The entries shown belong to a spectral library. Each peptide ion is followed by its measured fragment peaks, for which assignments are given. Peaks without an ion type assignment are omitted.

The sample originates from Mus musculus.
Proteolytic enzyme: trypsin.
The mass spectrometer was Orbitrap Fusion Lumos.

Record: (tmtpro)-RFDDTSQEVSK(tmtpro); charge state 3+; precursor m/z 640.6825
305.214 804 intact tag
451.319 999 y(1)
538.351 747 y(2)
637.419 172 y(3)
723.410 502 b(3)
766.457 110 y(4)
821.409 180 b(4)-NH3
838.436 807 b(4)
1126.579 270 a(7)
1136.568 183 b(7)-H2O
1154.574 323 b(7)
1255.620 677 a(8)
1283.615 807 b(8)
Confidence: confident

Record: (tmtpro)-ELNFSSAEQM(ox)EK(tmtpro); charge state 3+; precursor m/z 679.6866
120.080 361 imm. F
305.214 381 intact tag
406.261 47 a(1)
434.256 339 b(1)
451.319 661 y(1)
519.345 91 a(2)
547.340 223 b(2)
562.351 101 y(2)-H2O
580.361 302 y(2)
633.387 132 a(3)
661.384 999 b(3)
663.398 44 y(3)-CH4SO
727.395 76 y(3)
780.455 115 a(4)
791.458 47 y(4)-CH4SO
808.450 237 b(4)
837.444 49 y(4)-H2O
877.471 65 b(5)-H2O
895.481 104 b(5)
964.501 131 b(6)-H2O
982.514 62 b(6)
1035.540 36 b(7)-H2O
1053.548 52 b(7)
1182.595 38 b(8)
Confidence: confident

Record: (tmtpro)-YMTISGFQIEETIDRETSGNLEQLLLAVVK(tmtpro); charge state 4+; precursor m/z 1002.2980
120.080 422 imm. F
136.075 211 imm. Y
305.214 393 intact tag
440.282 106 a(1)
451.319 999 y(1)
468.276 187 b(1)
550.387 634 y(2)
599.319 85 b(2)
649.456 301 y(3)
700.365 188 b(3)
720.492 256 y(4)
813.447 202 b(4)
900.480 100 b(5)
957.501 342 b(6)
1104.566 105 b(7)
1109.548 88 b(16)^2
1345.677 82 b(21)^2
2319.140 196 b(17)
Confidence: confident